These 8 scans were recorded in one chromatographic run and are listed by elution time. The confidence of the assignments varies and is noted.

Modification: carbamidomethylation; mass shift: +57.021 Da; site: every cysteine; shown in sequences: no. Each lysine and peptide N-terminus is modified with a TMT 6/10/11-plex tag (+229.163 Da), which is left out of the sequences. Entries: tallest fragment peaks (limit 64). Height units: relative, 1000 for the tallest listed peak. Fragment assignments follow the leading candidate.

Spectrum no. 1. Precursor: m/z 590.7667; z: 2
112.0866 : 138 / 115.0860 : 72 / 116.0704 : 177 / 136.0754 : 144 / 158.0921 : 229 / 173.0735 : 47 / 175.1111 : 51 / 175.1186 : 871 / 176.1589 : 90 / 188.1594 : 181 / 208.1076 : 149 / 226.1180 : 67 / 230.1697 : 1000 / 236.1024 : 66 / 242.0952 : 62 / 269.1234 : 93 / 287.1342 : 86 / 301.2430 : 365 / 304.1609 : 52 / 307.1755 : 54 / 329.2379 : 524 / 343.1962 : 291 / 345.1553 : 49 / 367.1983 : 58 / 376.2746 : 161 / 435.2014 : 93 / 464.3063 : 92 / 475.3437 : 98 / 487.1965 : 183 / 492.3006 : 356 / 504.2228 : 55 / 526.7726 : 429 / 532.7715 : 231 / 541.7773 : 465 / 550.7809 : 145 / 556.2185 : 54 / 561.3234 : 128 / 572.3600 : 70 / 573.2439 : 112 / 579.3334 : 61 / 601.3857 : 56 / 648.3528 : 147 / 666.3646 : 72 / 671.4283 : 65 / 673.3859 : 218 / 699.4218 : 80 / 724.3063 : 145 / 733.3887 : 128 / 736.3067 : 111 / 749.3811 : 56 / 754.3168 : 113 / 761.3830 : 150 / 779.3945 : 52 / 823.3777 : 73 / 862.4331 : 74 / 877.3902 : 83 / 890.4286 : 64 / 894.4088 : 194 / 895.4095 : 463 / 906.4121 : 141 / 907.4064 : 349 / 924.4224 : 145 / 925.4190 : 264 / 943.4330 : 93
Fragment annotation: immonium R-NH3 112.0866, immonium Y 136.0754, y1-NH3+ 158.0921, y1+ 175.1186, whole tag 230.1697, y2-NH3+ 287.1342, a1+ 301.2430, y2+ 304.1609, b1+ 329.2379, y3+ 435.2014, a2+ 464.3063, b2+ 492.3006, y4-H3PO4+ 504.2228, p-H3PO4++ 541.7773, b3-H2O+ 561.3234, b3+ 579.3334, b4-H3PO4+ 648.3528, y6-H3PO4+ 754.3168, b5-H3PO4+ 779.3945
Matches:
* VYSS(ph)MER: 0.95
Modifications: phosphorylation on S4
Theoretical neutral mass: 1179.5198 Da
Mass error: -0.8 ppm
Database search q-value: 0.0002
Protein match: Microtubule-associated serine/threonine-protein kinase 2 (MAST2, Q6P0Q8)

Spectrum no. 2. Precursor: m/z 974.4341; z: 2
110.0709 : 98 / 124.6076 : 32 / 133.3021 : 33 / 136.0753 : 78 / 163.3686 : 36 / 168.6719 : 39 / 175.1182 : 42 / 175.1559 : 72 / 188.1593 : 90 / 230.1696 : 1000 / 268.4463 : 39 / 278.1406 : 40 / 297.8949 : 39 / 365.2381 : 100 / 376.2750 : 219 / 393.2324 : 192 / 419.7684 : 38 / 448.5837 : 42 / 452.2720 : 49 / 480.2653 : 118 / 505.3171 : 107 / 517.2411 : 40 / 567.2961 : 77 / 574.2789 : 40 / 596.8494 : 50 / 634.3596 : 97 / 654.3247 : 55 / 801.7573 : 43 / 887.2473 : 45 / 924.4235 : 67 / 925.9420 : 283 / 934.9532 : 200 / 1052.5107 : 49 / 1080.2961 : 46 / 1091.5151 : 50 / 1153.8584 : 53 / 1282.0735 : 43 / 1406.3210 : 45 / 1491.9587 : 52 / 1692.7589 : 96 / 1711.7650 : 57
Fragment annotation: immonium Y 136.0753, whole tag 230.1696, a1+ 365.2381, y1+ 376.2750, b1+ 393.2324, a2+ 452.2720, b2+ 480.2653, y2+ 505.3171, b3+ 567.2961, y3+ 634.3596, b4+ 654.3247, b8-H3PO4+ 924.4235, y7-H3PO4+ 1052.5107
Matches:
* YSSSSGGS(ph)YEEEK: 0.85
* YSSSS(ph)GGSYEEEK: 0.10
Positional isomers that this scan does not fully resolve.
Modifications: phosphorylation on S8
Theoretical neutral mass: 1946.8552 Da
Mass error: -0.8 ppm
Protein match: Protein furry homolog-like (FRYL, O94915)

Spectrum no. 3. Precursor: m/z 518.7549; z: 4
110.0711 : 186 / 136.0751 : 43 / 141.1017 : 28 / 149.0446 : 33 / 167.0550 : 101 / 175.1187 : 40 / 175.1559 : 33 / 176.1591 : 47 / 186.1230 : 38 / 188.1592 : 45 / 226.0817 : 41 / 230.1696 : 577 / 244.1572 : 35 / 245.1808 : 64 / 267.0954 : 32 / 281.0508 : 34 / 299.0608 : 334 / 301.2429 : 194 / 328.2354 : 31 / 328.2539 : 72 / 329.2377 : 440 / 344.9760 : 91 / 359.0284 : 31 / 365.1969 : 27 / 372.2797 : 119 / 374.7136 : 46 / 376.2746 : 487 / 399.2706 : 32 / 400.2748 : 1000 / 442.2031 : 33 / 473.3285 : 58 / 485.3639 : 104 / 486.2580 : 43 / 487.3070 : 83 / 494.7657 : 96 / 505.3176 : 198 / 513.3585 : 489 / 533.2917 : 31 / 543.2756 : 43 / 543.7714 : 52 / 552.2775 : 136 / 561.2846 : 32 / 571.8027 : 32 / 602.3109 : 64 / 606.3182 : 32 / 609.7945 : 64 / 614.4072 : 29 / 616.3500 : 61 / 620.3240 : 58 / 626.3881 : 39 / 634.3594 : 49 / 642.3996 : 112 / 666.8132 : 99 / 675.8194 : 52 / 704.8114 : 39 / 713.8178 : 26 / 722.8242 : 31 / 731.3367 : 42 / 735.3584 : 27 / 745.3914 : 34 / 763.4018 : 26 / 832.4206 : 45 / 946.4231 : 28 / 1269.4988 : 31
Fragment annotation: whole tag 230.1696, y2-H2O++ 244.1572, a1+ 301.2429, b1+ 329.2377, a2+ 372.2797, y1+ 376.2746, b2+ 400.2748, a3+ 485.3639, y2-H2O+ 487.3070, y6-H3PO4++ 494.7657, y2+ 505.3176, b3+ 513.3585, y7-H3PO4++ 552.2775, b8++ 571.8027, b9-H3PO4++ 606.3182, y8-H3PO4++ 609.7945, a4+ 614.4072, y3-H2O+ 616.3500, y3+ 634.3594, b4+ 642.3996, y9-H3PO4++ 666.8132, y10-H3PO4++ 731.3367, b11-H3PO4++ 735.3584, y4-H2O+ 745.3914, y4+ 763.4018, y5-H3PO4+ 832.4206
Matches:
* VALENDDRS(ph)EEEK: 0.99
Modifications: phosphorylation on S9
Theoretical neutral mass: 2070.9876 Da
Mass error: +1.4 ppm
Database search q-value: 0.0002
Protein match: Ataxin-2 (ATXN2, Q99700)

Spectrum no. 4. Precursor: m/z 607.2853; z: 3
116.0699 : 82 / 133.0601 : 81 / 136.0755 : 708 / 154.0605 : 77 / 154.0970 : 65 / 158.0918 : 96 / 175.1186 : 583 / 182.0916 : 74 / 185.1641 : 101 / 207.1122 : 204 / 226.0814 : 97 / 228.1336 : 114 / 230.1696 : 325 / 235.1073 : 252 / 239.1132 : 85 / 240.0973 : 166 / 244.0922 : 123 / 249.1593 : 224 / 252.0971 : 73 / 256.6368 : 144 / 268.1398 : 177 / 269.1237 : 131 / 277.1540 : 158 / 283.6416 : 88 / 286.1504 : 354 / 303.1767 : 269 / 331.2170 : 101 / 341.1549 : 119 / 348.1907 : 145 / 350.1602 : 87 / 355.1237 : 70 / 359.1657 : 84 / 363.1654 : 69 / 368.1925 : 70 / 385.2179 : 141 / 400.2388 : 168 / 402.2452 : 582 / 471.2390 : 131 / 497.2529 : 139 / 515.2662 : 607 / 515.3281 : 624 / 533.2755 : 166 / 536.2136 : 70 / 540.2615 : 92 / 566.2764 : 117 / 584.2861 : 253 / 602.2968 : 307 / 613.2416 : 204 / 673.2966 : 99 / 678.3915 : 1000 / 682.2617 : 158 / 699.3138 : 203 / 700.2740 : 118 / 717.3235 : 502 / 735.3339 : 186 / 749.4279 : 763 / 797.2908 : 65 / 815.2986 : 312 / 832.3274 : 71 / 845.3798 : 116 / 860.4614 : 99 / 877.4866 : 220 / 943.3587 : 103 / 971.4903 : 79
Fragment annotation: immonium Y 136.0755, y1-NH3+ 158.0918, y1+ 175.1186, int(AY-CO) 207.1122, int(VQ) 228.1336, whole tag 230.1696, int(AY) 235.1073, int(DQ) 244.0922, int(YL-CO) 249.1593, int(YL) 277.1540, y2-NH3+ 286.1504, y2+ 303.1767, b1+ 331.2170, int(AYL) 348.1907, int(QAY) 363.1654, y3-NH3+ 385.2179, b2-H3PO4+ 400.2388, y3+ 402.2452, b3-H3PO4+ 515.2662, y4+ 515.3281, b4-H3PO4+ 602.2968, b3+ 613.2416, y5+ 678.3915, b4-H2O+ 682.2617, b4+ 700.2740, b5-H3PO4+ 717.3235, y6+ 749.4279, b5-H2O+ 797.2908, b5+ 815.2986, b6-H3PO4+ 845.3798, y7-NH3+ 860.4614, y7+ 877.4866, b6+ 943.3587
Matches:
* TS(ph)DSDQQAYLVQR: 0.95
Modifications: phosphorylation on S2
Theoretical neutral mass: 1818.8352 Da
Mass error: -0.6 ppm
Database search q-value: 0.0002
Protein match: Optineurin (OPTN, Q96CV9)

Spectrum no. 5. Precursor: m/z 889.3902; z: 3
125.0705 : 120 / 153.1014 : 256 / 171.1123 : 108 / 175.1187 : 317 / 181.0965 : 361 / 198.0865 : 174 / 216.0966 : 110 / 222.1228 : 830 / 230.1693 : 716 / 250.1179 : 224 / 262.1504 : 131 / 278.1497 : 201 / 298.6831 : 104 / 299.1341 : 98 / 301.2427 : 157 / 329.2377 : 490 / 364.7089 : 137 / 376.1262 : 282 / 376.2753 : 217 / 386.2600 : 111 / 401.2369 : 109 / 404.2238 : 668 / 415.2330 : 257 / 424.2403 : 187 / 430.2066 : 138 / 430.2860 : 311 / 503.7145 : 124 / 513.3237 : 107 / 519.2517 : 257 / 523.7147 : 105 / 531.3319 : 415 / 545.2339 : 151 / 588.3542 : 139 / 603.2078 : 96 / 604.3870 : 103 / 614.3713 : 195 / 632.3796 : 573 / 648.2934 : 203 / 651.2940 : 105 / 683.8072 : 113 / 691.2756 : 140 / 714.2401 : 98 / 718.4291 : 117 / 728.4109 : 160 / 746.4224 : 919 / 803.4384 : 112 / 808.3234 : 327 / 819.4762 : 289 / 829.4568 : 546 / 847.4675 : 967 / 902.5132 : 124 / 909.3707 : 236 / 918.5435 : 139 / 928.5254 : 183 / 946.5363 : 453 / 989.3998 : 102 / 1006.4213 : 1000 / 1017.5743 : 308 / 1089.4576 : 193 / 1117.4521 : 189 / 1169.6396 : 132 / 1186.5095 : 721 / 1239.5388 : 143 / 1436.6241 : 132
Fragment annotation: int(VA) 171.1123, y1+ 175.1187, int(TN-H2O) 198.0865, int(TN) 216.0966, whole tag 230.1693, y2+ 262.1504, a1+ 301.2427, b1+ 329.2377, int(T(ph)PP) 376.1262, y4+ 404.2238, b2+ 430.2860, y9++ 503.7145, b3-H2O+ 513.3237, y5+ 519.2517, b3+ 531.3319, y10-H3PO4++ 545.2339, int(PTCED) 603.2078, a4+ 604.3870, b4-H2O+ 614.3713, b4+ 632.3796, y6+ 648.2934, y12++ 691.2756, a5+ 718.4291, b5-H2O+ 728.4109, b5+ 746.4224, y7+ 808.3234, a6+ 819.4762, b6-H2O+ 829.4568, b6+ 847.4675, y8+ 909.3707, a7+ 918.5435, b7-H2O+ 928.5254, b7+ 946.5363, y9-NH3+ 989.3998, y9+ 1006.4213, b8+ 1017.5743, y10-H3PO4+ 1089.4576, y11-H3PO4+ 1186.5095
Matches:
* VTTTNTVAST(ph)PPT(ph)PTCEDAASR: 0.80
* VTTTNTVAS(ph)TPPT(ph)PTCEDAASR: 0.20
Positional isomers that this scan does not fully resolve.
Protein match: DDB1- and CUL4-associated factor 5 (DCAF5, Q96JK2)

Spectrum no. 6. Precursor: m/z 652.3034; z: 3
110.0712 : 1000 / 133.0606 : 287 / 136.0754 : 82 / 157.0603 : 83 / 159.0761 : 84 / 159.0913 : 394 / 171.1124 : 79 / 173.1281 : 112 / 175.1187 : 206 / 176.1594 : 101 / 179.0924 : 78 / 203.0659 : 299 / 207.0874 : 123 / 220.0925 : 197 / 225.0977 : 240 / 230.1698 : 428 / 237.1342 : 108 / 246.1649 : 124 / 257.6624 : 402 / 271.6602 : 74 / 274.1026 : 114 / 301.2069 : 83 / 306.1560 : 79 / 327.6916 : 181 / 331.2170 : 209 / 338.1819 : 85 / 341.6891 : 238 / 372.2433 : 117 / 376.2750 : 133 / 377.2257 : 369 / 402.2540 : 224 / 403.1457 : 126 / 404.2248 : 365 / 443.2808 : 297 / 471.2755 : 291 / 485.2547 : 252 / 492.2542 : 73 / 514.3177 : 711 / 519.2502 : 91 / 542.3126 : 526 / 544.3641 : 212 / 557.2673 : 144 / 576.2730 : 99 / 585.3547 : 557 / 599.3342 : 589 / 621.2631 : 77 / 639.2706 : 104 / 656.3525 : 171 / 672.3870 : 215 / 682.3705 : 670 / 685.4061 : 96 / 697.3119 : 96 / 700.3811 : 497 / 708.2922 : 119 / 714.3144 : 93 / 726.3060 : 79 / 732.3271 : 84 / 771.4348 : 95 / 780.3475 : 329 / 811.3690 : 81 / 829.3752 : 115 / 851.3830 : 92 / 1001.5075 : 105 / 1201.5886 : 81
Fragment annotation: immonium W 159.0913, y1+ 175.1187, whole tag 230.1698, b1+ 301.2069, b2+ 372.2433, y4+ 404.2248, b3+ 443.2808, b4+ 514.3177, b5+ 585.3547, b6+ 771.4348
Matches:
* AAAAAWEEPS(ph)SGNGTAR: 0.50
* AAAAAWEEPSS(ph)GNGTAR: 0.50
Positional isomers that this scan does not fully resolve.
Protein match: Protein RCC2 (RCC2, Q9P258)

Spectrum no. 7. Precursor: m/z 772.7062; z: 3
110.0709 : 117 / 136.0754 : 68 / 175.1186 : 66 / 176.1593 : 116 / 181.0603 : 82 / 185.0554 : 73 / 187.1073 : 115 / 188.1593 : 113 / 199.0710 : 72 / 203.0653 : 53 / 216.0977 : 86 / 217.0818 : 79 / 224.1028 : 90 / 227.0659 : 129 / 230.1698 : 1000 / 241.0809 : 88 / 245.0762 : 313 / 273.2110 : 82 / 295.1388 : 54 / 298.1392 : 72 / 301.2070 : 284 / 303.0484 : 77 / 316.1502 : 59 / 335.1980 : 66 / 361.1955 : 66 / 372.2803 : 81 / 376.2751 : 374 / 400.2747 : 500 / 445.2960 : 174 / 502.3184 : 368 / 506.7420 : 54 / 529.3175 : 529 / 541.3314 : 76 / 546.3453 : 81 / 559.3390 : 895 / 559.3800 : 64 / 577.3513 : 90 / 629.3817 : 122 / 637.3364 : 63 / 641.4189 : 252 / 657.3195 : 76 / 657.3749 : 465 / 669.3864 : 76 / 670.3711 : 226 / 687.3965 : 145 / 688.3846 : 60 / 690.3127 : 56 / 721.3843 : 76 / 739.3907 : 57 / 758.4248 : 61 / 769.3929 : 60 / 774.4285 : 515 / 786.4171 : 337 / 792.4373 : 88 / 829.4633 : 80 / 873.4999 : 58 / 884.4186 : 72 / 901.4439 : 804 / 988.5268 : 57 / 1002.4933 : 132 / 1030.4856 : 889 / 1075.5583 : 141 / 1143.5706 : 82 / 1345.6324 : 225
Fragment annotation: int(SD-H2O) 185.0554, int(VS) 187.1073, int(SD) 203.0653, int(SQ) 216.0977, int(ED-CO) 217.0818, int(ED-H2O) 227.0659, whole tag 230.1698, int(ED) 245.0762, a1+ 273.2110, int(LSD-H2O) 298.1392, b1+ 301.2070, int(LSD) 316.1502, a2+ 372.2803, y1+ 376.2751, b2+ 400.2747, y2-H3PO4+ 445.2960, y3-H3PO4+ 502.3184, b3+ 529.3175, y4-H3PO4+ 559.3390, a4+ 629.3817, y4+ 657.3195, b4+ 657.3749, y5-H3PO4+ 687.3965, a5+ 758.4248, b5-NH3+ 769.3929, y6-H3PO4+ 774.4285, b5+ 786.4171, y7-H3PO4+ 873.4999, b6-NH3+ 884.4186, b6+ 901.4439, y8-H3PO4+ 988.5268, a7+ 1002.4933, b7+ 1030.4856, y9-H3PO4+ 1075.5583, b8+ 1143.5706, b10+ 1345.6324
Matches:
* AVEQEDELSDVSQGGS(ph)K: 0.99
Modifications: phosphorylation on S16
Theoretical neutral mass: 2315.0936 Da
Mass error: +1.4 ppm
Protein match: C-Jun-amino-terminal kinase-interacting protein 4 (SPAG9, O60271)

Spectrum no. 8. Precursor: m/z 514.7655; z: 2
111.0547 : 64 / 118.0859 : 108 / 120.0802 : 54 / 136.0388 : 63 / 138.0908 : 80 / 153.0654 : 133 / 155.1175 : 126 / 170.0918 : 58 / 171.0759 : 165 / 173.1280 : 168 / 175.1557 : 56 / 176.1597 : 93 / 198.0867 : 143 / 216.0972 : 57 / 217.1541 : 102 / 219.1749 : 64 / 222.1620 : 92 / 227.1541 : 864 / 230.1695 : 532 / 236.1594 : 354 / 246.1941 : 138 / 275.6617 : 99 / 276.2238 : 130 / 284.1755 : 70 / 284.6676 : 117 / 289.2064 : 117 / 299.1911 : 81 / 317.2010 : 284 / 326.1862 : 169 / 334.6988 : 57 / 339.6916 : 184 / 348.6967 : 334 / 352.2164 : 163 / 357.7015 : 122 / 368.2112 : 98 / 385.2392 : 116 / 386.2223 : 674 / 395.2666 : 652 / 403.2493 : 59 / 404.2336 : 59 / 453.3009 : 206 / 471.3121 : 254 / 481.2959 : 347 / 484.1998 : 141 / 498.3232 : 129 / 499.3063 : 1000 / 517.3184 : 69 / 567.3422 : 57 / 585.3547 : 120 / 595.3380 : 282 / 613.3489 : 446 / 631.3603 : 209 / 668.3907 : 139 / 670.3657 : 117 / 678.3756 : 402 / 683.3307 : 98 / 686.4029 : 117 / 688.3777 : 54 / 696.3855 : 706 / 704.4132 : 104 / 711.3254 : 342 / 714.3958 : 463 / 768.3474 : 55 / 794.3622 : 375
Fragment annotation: y1+ 118.0859, y2+ 217.1541, whole tag 230.1695, a1+ 289.2064, b1+ 317.2010, b2-H3PO4+ 386.2223, b2+ 484.1998, b3-H3PO4+ 499.3063, b4-H3PO4+ 613.3489, a4+ 683.3307, b4+ 711.3254, b5-H3PO4+ 714.3958, b5-H2O+ 794.3622
Matches:
* SS(ph)LNTVV: 0.95
Modifications: phosphorylation on S2
Theoretical neutral mass: 1027.5154 Da
Mass error: +1.0 ppm
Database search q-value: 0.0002
Protein match: Integral membrane protein DGCR2/IDD (DGCR2, P98153)

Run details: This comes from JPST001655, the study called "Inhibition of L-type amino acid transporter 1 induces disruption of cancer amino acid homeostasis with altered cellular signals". The biological material was derived from Homo sapiens. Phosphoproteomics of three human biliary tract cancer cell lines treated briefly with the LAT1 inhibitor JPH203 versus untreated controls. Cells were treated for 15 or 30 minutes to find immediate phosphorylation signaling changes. Sample conditions: material: biliary tract cancer cells; strain: KKU-100; time: 30 min; extract: Fe(III)-IMAC phosphopeptide enrichment. Protein cleavage by trypsin. Acquisition was done on Q Exactive.